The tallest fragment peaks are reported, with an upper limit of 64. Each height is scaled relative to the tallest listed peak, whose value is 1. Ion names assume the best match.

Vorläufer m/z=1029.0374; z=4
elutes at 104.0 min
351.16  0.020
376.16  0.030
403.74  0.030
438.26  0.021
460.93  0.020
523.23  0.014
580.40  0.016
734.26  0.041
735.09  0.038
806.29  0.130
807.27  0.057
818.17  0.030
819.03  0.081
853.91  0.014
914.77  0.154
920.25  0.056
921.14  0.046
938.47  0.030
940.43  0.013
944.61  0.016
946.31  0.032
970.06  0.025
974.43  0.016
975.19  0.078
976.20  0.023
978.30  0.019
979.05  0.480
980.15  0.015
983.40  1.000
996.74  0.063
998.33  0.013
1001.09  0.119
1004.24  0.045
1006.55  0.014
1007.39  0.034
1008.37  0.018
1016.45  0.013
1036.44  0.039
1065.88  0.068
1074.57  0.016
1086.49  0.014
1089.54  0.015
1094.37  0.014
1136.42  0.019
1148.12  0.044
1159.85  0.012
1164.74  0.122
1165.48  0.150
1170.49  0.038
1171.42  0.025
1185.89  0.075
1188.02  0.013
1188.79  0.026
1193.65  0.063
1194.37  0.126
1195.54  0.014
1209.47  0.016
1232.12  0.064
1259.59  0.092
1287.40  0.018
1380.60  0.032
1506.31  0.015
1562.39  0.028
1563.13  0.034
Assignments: y(1) = 376.16, y(5) = 806.29, y(5)^2 = 403.74, y(6) = 920.25, y(8) = 1170.49, y(11)^2 = 734.26, y(16)^2 = 1001.09, y(28)^3 = 1164.74, y(29)^3 = 1193.65, y(5) iso1 = 807.27, y(8) iso1 = 1171.42
Sequence: (+42.01)-AAPGPVSPEAPFDPSK(+229.16)PPVIEGFSPTVYSNPEGFK(+229.16) [0.90]
Formula: C186[13C]8H288N40[15N]2O56
Monoisotopic mass: 4112.1188 Da
Intensity explained: 18%
Backbone bonds with an ion: 8 of 34
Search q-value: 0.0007
Source protein: HIG1 domain family member 2A (Higd2a, Q9CQJ1)
Location: 2-36
Precursor neutral mass: 4112.120 Da

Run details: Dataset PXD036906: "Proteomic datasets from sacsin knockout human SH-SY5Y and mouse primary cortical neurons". The sample analysed here came from Mus musculus. Peptides were generated by digestion with trypsin. The spectra were recorded with CID fragmentation. Fragment masses are of low resolution, good to about 0.5 m/z.